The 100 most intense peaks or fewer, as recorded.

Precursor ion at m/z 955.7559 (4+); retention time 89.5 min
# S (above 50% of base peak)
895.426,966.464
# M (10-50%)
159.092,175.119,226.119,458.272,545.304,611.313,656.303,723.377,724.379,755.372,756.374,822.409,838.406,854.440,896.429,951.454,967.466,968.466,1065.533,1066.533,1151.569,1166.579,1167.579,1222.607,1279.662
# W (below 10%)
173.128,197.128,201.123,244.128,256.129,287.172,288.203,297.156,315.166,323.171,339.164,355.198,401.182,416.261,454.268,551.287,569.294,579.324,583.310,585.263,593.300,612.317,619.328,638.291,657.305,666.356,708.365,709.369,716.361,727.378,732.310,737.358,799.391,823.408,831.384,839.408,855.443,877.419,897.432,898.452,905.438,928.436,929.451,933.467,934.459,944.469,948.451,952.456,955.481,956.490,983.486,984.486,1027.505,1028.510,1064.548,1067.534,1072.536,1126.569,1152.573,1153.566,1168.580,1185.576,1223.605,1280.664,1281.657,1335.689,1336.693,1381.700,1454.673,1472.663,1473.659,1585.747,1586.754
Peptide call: ATAAPAGAPPQPQDLEFTKLPNGLVIASLENYSPVSR
Confidence in the match: fairly high
Runners-up: n/a
Bonds covered: 12 of 36
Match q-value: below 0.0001
Neutral mass: 3818.994 Da
Stretches of unproven order: A1-A3, P5-A8, P10-V25, S28-L29, N31-Y32, P34-S36
Marked peaks: y1 175.119; y4 458.272; y5 545.304; y7 822.409; y8 951.454; y10 1151.569; y11 1222.607; y12 1335.689; b3 244.128; b4 315.166; b8 611.313; b9 708.365; b3-H2O 226.119; b4-H2O 297.156; b8-H2O 593.300; a4 287.172; int PPQ 323.171; b8 iso1 612.317; b9 iso1 709.369; y7 iso1 823.408; y8 iso1 952.456; y10 iso1 1152.573; y10 iso2 1153.566; y11 iso1 1223.605; y12 iso1 1336.693

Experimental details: Sample origin: Homo sapiens. Experimental condition: strain: HEK-293T; material: nuclear extract; extract: mNeonGreen-Trap immunoprecipitation. Enzymatic digestion was performed using trypsin. The mass spectrometer used was Orbitrap Exploris 480, with HCD as the fragmentation method.